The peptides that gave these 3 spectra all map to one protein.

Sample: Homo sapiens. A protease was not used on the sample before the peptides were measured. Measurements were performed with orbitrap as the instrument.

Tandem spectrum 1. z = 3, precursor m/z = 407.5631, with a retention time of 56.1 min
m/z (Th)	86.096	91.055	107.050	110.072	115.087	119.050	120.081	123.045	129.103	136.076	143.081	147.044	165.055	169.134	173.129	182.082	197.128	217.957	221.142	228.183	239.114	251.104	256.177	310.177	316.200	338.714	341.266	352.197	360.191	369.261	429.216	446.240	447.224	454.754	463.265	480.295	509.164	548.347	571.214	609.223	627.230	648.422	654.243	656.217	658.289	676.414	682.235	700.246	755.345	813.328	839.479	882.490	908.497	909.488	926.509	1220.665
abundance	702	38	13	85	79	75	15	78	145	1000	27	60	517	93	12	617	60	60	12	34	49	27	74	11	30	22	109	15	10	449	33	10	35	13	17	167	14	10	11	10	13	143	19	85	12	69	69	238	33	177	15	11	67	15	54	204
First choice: KITHPVYSLY - 0.99
Peak annotations: 86.10 -> imm L/I; 110.07 -> imm H; 136.08 -> imm Y; 169.13 -> int. PV-CO; 182.08 -> y1; 197.13 -> int. PV; 239.11 -> int. TH; 251.10 -> int. YS; 338.71 -> b6^2; 352.20 -> int. ITH; 360.19 -> int. PVY; 447.22 -> int. PVYS; 454.75 -> b8-H2O^2; 463.27 -> b4-NH3; 480.30 -> b4; 648.42 -> a6; 676.41 -> b6; 839.48 -> b7; 908.50 -> b8-H2O; 909.49 -> b8-NH3; 926.51 -> b8; 1220.67 -> parent

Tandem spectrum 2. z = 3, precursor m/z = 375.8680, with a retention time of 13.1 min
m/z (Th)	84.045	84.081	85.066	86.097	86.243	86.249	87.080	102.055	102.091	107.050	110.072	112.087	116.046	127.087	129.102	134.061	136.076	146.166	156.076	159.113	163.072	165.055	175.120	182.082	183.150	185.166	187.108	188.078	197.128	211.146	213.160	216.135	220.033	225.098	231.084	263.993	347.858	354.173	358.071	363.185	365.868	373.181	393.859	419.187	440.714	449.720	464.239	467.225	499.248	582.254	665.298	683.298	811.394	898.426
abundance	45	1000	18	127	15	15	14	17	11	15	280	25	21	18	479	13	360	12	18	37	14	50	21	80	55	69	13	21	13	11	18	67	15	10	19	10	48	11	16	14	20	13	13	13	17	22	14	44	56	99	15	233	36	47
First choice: KVSKTDREY - 0.99
Peak annotations: 84.05 -> imm E-H2O; 84.08 -> imm K-NH3; 102.06 -> imm E; 112.09 -> imm R-NH3; 136.08 -> imm Y; 182.08 -> y1; 211.15 -> b2-NH3; 373.18 -> int. TDR; 440.71 -> y7-H2O^2; 449.72 -> y7^2; 467.23 -> y3; 499.25 -> y8^2; 582.25 -> y4; 665.30 -> y5-H2O; 683.30 -> y5; 811.39 -> y6; 898.43 -> y7

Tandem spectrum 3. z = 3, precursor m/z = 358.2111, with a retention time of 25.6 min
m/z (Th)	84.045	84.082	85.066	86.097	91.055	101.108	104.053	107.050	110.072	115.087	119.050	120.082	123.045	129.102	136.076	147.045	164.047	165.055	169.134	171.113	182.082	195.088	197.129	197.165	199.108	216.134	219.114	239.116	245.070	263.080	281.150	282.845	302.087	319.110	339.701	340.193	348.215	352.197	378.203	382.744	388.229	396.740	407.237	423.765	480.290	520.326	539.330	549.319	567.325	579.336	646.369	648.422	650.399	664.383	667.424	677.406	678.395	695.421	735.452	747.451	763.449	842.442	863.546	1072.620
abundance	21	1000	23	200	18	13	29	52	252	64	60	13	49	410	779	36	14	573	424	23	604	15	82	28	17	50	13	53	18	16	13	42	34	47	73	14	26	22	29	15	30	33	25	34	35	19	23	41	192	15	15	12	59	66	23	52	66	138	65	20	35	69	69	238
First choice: KSKITHPVY - 0.99
Peak annotations: 84.08 -> imm K-NH3; 86.10 -> imm L/I; 101.11 -> a1; 110.07 -> imm H; 136.08 -> imm Y; 182.08 -> y1; 199.11 -> b2-NH3; 216.13 -> b2; 281.15 -> y2; 339.70 -> b6-NH3^2; 348.22 -> b6^2; 352.20 -> int. ITH; 378.20 -> y3; 388.23 -> b7-NH3^2; 396.74 -> b7^2; 480.29 -> int. KITH; 667.42 -> a6; 677.41 -> b6-H2O; 678.40 -> b6-NH3; 695.42 -> b6; 1072.62 -> parent

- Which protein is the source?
  Translocation protein SEC63 homolog (SEC63, Q9UGP8).

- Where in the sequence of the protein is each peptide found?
  KVSKTDREY (92-100), KSKITHPVY (631-639), KITHPVYSLY (633-642).

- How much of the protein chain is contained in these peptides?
  The peptides include 21 of the 760 residues of the protein (3%).